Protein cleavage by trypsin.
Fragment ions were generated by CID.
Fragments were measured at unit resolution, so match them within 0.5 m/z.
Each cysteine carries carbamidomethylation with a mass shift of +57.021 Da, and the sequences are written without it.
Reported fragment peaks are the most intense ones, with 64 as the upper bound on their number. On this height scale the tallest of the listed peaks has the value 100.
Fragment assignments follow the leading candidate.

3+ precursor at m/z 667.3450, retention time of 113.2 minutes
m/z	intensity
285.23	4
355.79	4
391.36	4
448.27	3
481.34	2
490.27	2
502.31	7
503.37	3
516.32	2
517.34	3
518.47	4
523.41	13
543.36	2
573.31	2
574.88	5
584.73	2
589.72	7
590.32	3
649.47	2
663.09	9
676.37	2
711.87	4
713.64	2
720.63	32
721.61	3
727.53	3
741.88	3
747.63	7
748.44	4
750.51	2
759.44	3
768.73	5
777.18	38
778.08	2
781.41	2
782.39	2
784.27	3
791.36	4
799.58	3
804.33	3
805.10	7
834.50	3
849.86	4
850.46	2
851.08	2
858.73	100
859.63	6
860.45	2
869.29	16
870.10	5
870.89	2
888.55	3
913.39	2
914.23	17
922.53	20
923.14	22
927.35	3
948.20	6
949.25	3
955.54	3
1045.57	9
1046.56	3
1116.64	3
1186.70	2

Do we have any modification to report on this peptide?
No, none to report.

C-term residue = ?
K (lysine).

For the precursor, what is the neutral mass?
It comes to 1999.013 Da, via (m/z − 1.00728) × 3.

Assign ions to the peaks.
y4: 502.31
y5 +F: 649.47
y7 +NA: 834.50
y9 +PN: 1045.57
y9^2+: 523.41
y10 +A: 1116.64
y12^2+ +AH: 663.09
y14^2+ +ID: 777.18
y15^2+ +Y: 858.73
y16^2+ +Q: 922.53
b3 +GVQ: 285.23
b4 +Y: 448.27
b9: 955.54
y13^2+ or y6: 720.63
y4 M+1: 503.37
y9 M+1: 1046.56

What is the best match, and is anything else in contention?
1) GVQYIDAHAPNNAFEILK, probability 0.99

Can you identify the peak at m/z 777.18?
Peak at m/z 777.18, assigned y14^2+: the last 14 residues (IDAHAPNNAFEILK), charge 2+.

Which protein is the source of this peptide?
Lipid A biosynthesis lauroyl acyltransferase (B9G79_11340, A0A1Z3N9G6, Bdellovibrio bacteriovorus), residues 161 to 178.